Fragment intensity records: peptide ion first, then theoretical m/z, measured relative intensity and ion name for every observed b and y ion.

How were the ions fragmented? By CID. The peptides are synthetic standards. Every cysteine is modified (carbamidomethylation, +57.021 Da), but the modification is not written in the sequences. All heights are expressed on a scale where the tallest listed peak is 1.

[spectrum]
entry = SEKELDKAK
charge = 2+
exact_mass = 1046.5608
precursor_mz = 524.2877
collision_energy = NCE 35
mass/charge      I(rel)  Annotation
===================================
    217.082       0.091          b2
    218.150       0.115          y2
    237.613       0.006        b4++
    287.682       0.022        y5++
    294.155       0.003        b5++
    345.177       0.055          b3
    346.245       0.379          y3
    351.669       0.013        b6++
    352.203       0.005        y6++
    416.250       0.694        y7++
    451.235       1.000        b8++
    461.272       0.128          y4
    474.219       0.229          b4
    480.772       0.033        y8++
    574.356       0.240          y5
    587.304       0.052          b5
    702.330       0.593          b6
    703.398       0.634          y6
    830.425       0.153          b7
    831.493       0.276          y7
    901.463       0.298          b8

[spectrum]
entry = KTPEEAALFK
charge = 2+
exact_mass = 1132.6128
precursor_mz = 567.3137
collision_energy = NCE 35
mass/charge      I(rel)  Annotation
===================================
    230.150       0.098          b2
    275.173       0.001        y5++
    293.148       0.001        b5++
    294.181       0.031          y2
    327.203       0.001          b3
    328.666       0.001        b6++
    364.185       0.001        b7++
    404.216       0.002        y7++
    407.265       0.017          y3
    452.742       0.376        y8++
    456.245       0.010          b4
    478.302       0.015          y4
    494.261       0.048        b9++
    503.266       0.302        y9++
    549.340       0.103          y5
    585.288       0.006          b5
    656.325       0.004          b6
    678.382       0.047          y6
    727.362       0.012          b7
    807.425       0.025          y7
    840.446       0.039          b8
    904.477       1.000          y8
    987.515       0.104          b9
   1005.525       0.261          y9

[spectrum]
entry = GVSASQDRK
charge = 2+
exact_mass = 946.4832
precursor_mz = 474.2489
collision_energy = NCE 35
mass/charge      I(rel)  Annotation
===================================
    147.113       0.091          y1
    157.097       0.049          b2
    244.129       0.076          b3
    303.214       1.000          y2
    315.166       0.013          b4
    317.169       0.017        y5++
    352.688       0.042        y6++
    396.204       0.185        y7++
    401.196       0.098        b8++
    402.198       0.600          b5
    418.241       0.253          y3
    445.738       0.878        y8++
    530.257       0.080          b6
    546.299       0.632          y4
    633.331       0.008          y5
    645.284       0.590          b7
    704.369       0.038          y6
    791.401       0.360          y7
    801.385       0.122          b8
    890.469       0.006          y8

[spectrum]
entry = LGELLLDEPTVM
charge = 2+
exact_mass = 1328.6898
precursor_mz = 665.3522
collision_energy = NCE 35
mass/charge      I(rel)  Annotation
===================================
    249.127       0.065          y2
    300.155       0.039          b3
    350.174       0.014          y3
    413.239       0.070          b4
    447.227       0.448          y4
    526.324       0.339          b5
    576.270       0.281          y5
    639.408       0.842          b6
    691.297       0.510          y6
    754.435       0.334          b7
    804.381       0.498          y7
    883.477       0.482          b8
    917.465       0.084          y8
    980.530       0.027          b9
   1030.549       0.015          y9
   1081.578       0.257         b10
   1180.646       1.000         b11
   1216.613       0.004         y11

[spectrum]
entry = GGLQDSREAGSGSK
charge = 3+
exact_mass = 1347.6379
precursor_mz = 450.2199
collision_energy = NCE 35
mass/charge      I(rel)  Annotation
===================================
    147.113       0.063          y1
    218.114       0.027        y5++
    228.134       0.145          b3
    234.145       0.071          y2
    253.632       0.016        y6++
    291.166       0.022          y3
    318.153       0.037        y7++
    356.193       0.120          b4
    357.680       0.130        b7++
    378.198       0.065          y4
    396.204       0.073        y8++
    422.201       0.250        b8++
    435.220       0.508          y5
    439.720       0.476        y9++
    457.720       0.088        b9++
    471.220       0.083          b5
    486.231       0.042       b10++
    497.233       0.591       y10++
    506.257       0.070          y6
    529.747       0.099       b11++
    558.252       0.080          b6
    558.257       0.080       b12++
    561.263       1.000       y11++
    601.773       0.220       b13++
    617.805       0.397       y12++
    635.299       0.083          y7
    646.315       0.048       y13++
    714.353       0.037          b7
    791.401       0.003          y8
    843.396       0.007          b8
    914.433       0.006          b9
    993.460       0.001         y10

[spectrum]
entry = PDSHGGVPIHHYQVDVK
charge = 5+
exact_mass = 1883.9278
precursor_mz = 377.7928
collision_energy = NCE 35
mass/charge      I(rel)  Annotation
===================================
    147.113       0.091          y1
    181.108       0.011        y3++
    213.087       0.033          b2
    219.093       0.089        b4++
    230.642       0.020        y4++
    246.181       0.822          y2
    276.114       0.012        b6++
    294.671       0.004        y5++
    296.824       0.001       y7+++
    300.119       0.002          b3
    325.648       0.171        b7++
    333.167       0.034      b10+++
    342.510       0.038       y8+++
    361.208       0.176          y3
    412.556       0.056      y10+++
    430.717       0.010        b9++
    433.207       0.100      b12+++
    437.178       0.010          b4
    444.732       0.019        y7++
    445.579       0.007      y11+++
    460.277       0.162          y4
    475.893       1.000      b13+++
    483.593       0.039      y13+++
    494.199       0.035          b5
    499.246       0.169       b10++
    508.916       0.090      b14+++
    513.262       0.198        y8++
    529.279       0.004      y14+++
    547.259       0.207      b15+++
    551.221       0.005          b6
    558.290       0.003      y15+++
    567.776       0.047       b11++
    569.804       0.016        y9++
    580.281       0.002      b16+++
    588.335       0.011          y5
    618.330       0.055       y10++
    649.307       0.046       b12++
    650.289       0.079          b7
    667.864       0.001       y11++
    713.337       0.056       b13++
    724.886       0.001       y13++
    747.342       0.001          b8
    751.398       0.006          y6
    762.871       0.001       b14++
    820.384       0.001       b15++
    860.426       0.011          b9
    888.457       0.003          y7
    894.445       0.001       y16++
    997.485       0.001         b10

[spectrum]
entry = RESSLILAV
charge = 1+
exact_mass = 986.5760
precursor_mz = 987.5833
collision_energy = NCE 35
mass/charge      I(rel)  Annotation
===================================
    286.151       0.055          b2
    302.207       0.001          y3
    373.183       0.045          b3
    415.292       0.038          y4
    460.215       0.075          b4
    528.376       0.243          y5
    573.299       0.185          b5
    615.408       0.004          y6
    686.383       0.252          b6
    702.440       0.004          y7
    799.467       0.466          b7
    831.482       0.005          y8
    870.504       1.000          b8

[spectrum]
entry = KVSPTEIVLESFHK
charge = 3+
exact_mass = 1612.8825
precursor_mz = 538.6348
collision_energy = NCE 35
mass/charge      I(rel)  Annotation
===================================
    216.124       0.001        y3++
    228.171       0.029          b2
    257.155       0.003        b5++
    259.640       0.026        y4++
    284.172       0.040          y2
    315.203       0.043          b3
    321.676       0.010        b6++
    324.161       0.016        y5++
    378.219       0.078        b7++
    380.703       0.166        y6++
    412.255       0.006          b4
    427.753       0.099        b8++
    430.237       0.147        y7++
    431.240       0.093          y3
    484.295       0.021        b9++
    486.779       0.087        y8++
    513.303       0.018          b5
    518.272       0.250          y4
    548.816       0.012       b10++
    551.301       0.020        y9++
    592.332       0.019       b11++
    601.824       0.018       y10++
    642.346       0.312          b6
    647.315       0.500          y5
    650.351       0.168       y11++
    665.866       0.005       b12++
    693.867       1.000       y12++
    734.396       0.254       b13++
    743.401       0.977       y13++
    755.430       0.419          b7
    760.399       0.669          y6
    854.498       0.230          b8
    859.467       0.194          y7
    967.582       0.025          b9
    972.551       0.036          y8
   1096.625       0.017         b10
   1101.594       0.006          y9
   1202.642       0.003         y10
   1299.694       0.005         y11
   1330.725       0.008         b12